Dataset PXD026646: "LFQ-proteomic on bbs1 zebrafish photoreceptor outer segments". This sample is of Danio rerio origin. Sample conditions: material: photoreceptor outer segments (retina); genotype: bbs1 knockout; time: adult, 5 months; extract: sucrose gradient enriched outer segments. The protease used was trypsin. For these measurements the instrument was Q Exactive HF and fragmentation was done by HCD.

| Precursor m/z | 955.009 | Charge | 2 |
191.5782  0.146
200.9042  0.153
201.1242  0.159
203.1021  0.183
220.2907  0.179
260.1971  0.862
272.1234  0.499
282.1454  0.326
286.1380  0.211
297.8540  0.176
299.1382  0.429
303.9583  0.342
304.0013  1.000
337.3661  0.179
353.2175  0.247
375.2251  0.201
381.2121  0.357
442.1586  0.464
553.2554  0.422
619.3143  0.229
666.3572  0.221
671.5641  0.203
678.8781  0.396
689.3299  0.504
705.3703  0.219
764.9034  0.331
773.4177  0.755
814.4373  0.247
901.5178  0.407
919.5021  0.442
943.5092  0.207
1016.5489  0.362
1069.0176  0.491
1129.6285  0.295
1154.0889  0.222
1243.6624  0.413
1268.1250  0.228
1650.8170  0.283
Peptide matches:
1. [-17.0265]-QAVVGDINIDKPGMIDLK (confidence 0.99)
Modified residues: cyclisation to pyroglutamate on the N-terminus
Monoisotopic mass: 1908.0026 Da
Matched intensity: 50%
Protein's organism: Danio rerio
Matched peaks:
260.1971  y2
773.4177  y7
272.1234  internal VGD
553.2554  b6
1243.6624  y11
901.5178  y8
678.8781  y12++
1016.5489  y9
381.2121  b4
764.9034  y14++
282.1454  b3
1129.6285  y10
814.4373  y15++
353.2175  a4
666.3572  b7
286.1380  internal GDI
375.2251  y3